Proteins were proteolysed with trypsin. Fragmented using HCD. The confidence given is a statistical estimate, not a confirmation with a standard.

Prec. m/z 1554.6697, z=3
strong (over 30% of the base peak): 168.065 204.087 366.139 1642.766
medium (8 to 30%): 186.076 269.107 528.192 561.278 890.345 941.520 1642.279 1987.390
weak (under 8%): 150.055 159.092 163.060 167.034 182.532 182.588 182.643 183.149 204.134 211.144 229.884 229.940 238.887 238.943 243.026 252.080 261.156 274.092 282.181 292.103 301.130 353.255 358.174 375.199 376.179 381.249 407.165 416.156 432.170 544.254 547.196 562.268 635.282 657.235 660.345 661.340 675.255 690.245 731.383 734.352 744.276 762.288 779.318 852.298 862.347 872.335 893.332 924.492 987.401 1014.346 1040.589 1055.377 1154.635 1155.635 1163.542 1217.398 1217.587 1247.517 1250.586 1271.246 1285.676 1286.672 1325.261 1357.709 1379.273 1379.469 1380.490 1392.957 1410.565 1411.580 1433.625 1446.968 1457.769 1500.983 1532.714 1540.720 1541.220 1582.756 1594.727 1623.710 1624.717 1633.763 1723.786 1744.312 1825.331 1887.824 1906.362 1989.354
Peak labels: -
First choice: no peptide assigned
Observed mass: 4660.987 Da